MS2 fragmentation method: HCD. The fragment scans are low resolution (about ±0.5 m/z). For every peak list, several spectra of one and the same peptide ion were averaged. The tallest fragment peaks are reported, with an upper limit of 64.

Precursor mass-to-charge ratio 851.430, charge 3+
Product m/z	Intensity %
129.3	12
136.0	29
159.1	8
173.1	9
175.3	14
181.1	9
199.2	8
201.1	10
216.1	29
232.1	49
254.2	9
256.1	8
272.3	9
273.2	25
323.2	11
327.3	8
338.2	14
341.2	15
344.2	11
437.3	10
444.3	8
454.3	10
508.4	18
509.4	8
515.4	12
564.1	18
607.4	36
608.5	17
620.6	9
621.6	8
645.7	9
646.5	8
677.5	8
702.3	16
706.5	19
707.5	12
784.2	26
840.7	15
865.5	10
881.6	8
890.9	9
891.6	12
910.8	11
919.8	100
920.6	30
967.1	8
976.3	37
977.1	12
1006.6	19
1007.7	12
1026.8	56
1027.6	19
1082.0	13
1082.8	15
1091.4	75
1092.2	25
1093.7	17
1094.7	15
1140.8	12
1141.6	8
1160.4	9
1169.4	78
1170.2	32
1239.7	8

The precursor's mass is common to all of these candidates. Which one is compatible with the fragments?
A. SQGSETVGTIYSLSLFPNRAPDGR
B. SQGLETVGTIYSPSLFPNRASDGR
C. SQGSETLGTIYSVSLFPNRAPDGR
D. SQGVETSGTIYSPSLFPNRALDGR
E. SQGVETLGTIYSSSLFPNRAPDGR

E, SQGVETLGTIYSSSLFPNRAPDGR.

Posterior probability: 99%
Explained peaks: y1 at 175.3, y2 at 232.1, y4 at 444.3, y5 at 515.4, y13^2+ at 702.3, y14^2+ at 784.2, y15^2+ at 840.7, y16^2+ at 890.9, y17^2+ at 919.8, y18^2+ at 976.3, y19^2+ at 1026.8, y20^2+ at 1091.4, y21^2+ at 1140.8, y22^2+ at 1169.4, b2 at 216.1, b3 at 273.2, y6-18^2+ at 327.3, y8-17 at 865.5, b2-17 at 199.2, b3-17 at 256.1, immonium Y at 136.0